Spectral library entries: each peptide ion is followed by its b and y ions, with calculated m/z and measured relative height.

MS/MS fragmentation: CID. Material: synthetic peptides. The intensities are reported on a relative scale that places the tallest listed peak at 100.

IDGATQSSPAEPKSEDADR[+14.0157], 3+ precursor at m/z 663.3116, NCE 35
<pre>
1060.491   1 (y9)
1057.480   6 (b11)
937.922   24 (y18²⁺)
931.448   11 (y8)
928.437   5 (b10)
900.400   1 (b18²⁺)
880.408   50 (y17²⁺)
851.898   16 (y16²⁺)
842.887   2 (b17²⁺)
816.379   85 (y15²⁺)
807.368   9 (b16²⁺)
765.855   30 (y14²⁺)
760.347   2 (b8)
706.300   7 (y6)
701.826   100 (y13²⁺)
641.817   3 (b13²⁺)
619.268   14 (y5)
614.794   22 (y11²⁺)
586.283   7 (b6)
566.267   4 (y10²⁺)
530.749   2 (y9²⁺)
490.226   2 (y4)
466.228   38 (y8²⁺)
458.225   3 (b5)
417.701   1 (y7²⁺)
375.199   6 (y3)
357.177   6 (b4)
286.140   7 (b3)
229.118   7 (b2)
</pre>

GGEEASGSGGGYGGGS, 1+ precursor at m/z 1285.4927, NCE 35
<pre>
1228.471   5 (y15)
1180.450   51 (b15)
1171.450   12 (y14)
1123.429   39 (b14)
1066.407   51 (b13)
1042.407   23 (y13)
1009.386   84 (b12)
913.365   51 (y12)
846.322   18 (b11)
842.328   84 (y11)
789.301   7 (b10)
755.295   100 (y10)
732.279   5 (b9)
698.274   33 (y9)
611.242   35 (y8)
588.226   5 (b7)
554.221   7 (y7)
531.205   7 (b6)
497.199   9 (y6)
444.173   5 (b5)
440.178   4 (y5)
</pre>

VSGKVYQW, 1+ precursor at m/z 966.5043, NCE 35
<pre>
867.436   4 (y7)
780.404   27 (y6)
762.414   100 (b7)
723.382   5 (y5)
634.356   44 (b6)
595.287   1 (y4)
471.293   38 (b5)
372.224   17 (b4)
</pre>

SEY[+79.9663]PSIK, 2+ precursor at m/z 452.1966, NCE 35
<pre>
816.354   2 (y6)
757.280   7 (b6)
687.311   100 (y5)
460.112   14 (b3)
444.282   58 (y4)
408.681   6 (y6²⁺)
347.229   3 (y3)
344.159   1 (y5²⁺)
260.197   1 (y2)
217.082   28 (b2)
147.113   4 (y1)
</pre>

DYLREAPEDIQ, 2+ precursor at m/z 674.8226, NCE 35
<pre>
1202.569   52 (b10)
1089.485   18 (b9)
1070.548   1 (y9)
974.458   8 (b8)
957.464   3 (y8)
845.415   2 (b7)
801.362   3 (y7)
748.362   92 (b6)
617.309   1 (y10²⁺)
601.283   100 (y5)
548.283   5 (b4)
545.246   12 (b9²⁺)
535.777   3 (y9²⁺)
375.187   2 (y3)
279.098   1 (b2)
260.160   4 (y2)
</pre>

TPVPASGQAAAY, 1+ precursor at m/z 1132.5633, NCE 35
<pre>
1031.516   3 (y11)
951.489   58 (b11)
934.463   18 (y10)
880.452   30 (b10)
835.394   100 (y9)
809.415   17 (b9)
738.378   7 (b8)
667.305   3 (y7)
610.320   2 (b7)
553.298   4 (b6)
466.266   2 (b5)
</pre>

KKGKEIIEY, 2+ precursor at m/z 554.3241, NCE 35
<pre>
979.546   31 (y8)
926.567   12 (b8)
851.451   29 (y7)
797.524   55 (b7)
794.429   1 (y6)
684.440   16 (b6)
666.334   3 (y5)
571.356   3 (b5)
537.292   4 (y4)
490.277   24 (y8²⁺)
463.787   100 (b8²⁺)
442.314   7 (b4)
424.208   5 (y3)
399.266   9 (b7²⁺)
311.124   6 (y2)
257.197   3 (b2)
221.660   2 (b4²⁺)
182.081   6 (y1)
</pre>